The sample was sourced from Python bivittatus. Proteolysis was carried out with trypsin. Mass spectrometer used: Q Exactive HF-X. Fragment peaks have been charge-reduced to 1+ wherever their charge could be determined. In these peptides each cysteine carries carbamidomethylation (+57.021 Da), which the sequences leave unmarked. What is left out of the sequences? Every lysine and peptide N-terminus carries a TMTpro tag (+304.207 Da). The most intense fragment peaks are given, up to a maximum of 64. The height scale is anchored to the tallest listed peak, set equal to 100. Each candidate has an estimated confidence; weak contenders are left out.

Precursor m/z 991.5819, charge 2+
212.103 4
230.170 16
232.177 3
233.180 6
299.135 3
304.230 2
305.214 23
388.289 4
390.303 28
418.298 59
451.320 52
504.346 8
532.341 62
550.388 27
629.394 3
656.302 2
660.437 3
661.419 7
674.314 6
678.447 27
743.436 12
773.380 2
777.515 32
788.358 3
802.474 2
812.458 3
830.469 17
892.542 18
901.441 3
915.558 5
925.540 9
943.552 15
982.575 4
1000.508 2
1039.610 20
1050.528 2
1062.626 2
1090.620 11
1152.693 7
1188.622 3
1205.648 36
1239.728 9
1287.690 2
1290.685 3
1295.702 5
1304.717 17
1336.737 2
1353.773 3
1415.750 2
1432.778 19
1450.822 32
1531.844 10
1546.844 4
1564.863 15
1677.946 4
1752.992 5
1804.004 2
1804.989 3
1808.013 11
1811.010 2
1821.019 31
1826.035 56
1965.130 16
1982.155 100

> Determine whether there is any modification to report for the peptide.
No, nothing to report.

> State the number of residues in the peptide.
12 residues long.

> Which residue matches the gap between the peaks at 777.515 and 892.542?
The peaks are 115.027 apart, matching aspartate (D) with residue mass 115.027.

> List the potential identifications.
INPNSLFDVQVK (99%)

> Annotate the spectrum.
451.320 [y1], 550.388 [y2], 678.447 [y3], 777.515 [y4], 892.542 [y5], 1039.610 [y6], 1152.693 [y7], 1239.728 [y8], 1353.773 [y9], 1450.822 [y10], 1564.863 [y11], 418.298 [b1], 532.341 [b2], 629.394 [b3], 743.436 [b4], 830.469 [b5], 943.552 [b6], 1090.620 [b7], 1205.648 [b8], 1304.717 [b9], 1432.778 [b10], 1531.844 [b11], 660.437 [y3-H2O], 661.419 [y3-NH3], 1336.737 [y9-NH3], 1546.844 [y11-H2O], 812.458 [b5-H2O], 925.540 [b6-H2O], 1188.622 [b8-NH3], 1287.690 [b9-NH3], 1415.750 [b10-NH3], 390.303 [a1], 504.346 [a2], 802.474 [a5], 915.558 [a6], 1062.626 [a7], 982.575 [precursor-H2O 2+], 1982.155 [precursor], 212.103 [internal-NP], 299.135 [internal-PNS], 674.314 [internal-PNSLFD], 305.214 [cleaved tag]